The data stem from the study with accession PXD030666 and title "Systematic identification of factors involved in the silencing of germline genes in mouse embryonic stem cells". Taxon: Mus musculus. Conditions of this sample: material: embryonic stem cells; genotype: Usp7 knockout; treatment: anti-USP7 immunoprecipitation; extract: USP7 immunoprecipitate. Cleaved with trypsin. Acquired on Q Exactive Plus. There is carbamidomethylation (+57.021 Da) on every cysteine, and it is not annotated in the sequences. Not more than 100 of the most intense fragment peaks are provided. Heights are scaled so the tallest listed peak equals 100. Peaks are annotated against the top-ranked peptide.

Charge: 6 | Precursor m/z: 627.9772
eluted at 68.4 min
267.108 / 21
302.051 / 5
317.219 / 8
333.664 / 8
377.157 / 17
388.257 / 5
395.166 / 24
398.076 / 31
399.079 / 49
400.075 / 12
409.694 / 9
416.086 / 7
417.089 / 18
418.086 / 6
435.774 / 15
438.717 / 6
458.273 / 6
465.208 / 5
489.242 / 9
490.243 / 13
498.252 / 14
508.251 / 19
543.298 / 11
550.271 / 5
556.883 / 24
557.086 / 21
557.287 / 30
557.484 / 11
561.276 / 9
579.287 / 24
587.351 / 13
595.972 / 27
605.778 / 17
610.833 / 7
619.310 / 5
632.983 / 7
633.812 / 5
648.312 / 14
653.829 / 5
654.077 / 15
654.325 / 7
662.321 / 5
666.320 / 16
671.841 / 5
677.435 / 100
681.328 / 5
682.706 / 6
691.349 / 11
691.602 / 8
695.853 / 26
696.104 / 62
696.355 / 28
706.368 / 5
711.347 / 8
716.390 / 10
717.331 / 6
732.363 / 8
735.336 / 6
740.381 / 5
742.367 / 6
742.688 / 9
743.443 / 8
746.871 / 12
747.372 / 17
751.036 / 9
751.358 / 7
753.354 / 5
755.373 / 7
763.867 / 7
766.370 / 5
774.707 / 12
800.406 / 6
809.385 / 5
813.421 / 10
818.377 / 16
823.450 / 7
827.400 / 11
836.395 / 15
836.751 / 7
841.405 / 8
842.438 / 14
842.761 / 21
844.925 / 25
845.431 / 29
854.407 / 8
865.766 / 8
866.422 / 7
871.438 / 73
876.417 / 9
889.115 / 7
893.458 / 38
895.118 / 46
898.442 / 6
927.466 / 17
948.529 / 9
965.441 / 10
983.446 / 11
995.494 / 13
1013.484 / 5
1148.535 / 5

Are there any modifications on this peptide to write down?
No, none.

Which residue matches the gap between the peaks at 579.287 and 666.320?
The spacing of 87.033 matches serine (S), whose residue mass is 87.032.

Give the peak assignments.
871.438 → y25^3+
895.118 → y26^3+
893.458 → y17^2+
845.431 → y16^2+ 13C
595.972 → y17^3+
844.925 → y16^2+
579.287 → b5
395.166 → b3
267.108 → b2
508.251 → b4
927.466 → y27^3+
747.372 → y14^2+ 13C
377.157 → b3-18
666.320 → b6
836.395 → b8-18
498.252 → y14^3+
842.438 → y24^3+
648.312 → b6-18
490.243 → b4-18
587.351 → y7
746.871 → y14^2+
983.446 → b9
813.421 → y23^3+
716.390 → y8
965.441 → b9-18
876.417 → y9
561.276 → b5-18
317.219 → y3
732.363 → y21^3+
854.407 → b8
333.664 → b6^2+
438.717 → y9^2+
735.336 → b7-18
753.354 → b7
388.257 → y4
1013.484 → y10

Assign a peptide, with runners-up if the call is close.
1) EHQLASSTEPASSSRPPSQPPVPRPEHCEGAAAGLK | 99%

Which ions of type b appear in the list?
b2, b3, b4, b5, b6, b7, b8 and b9.

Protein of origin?
Protein ZNRD2 (Znrd2, P56873), residues 98 to 133 (other genes whose proteins hold it: 2).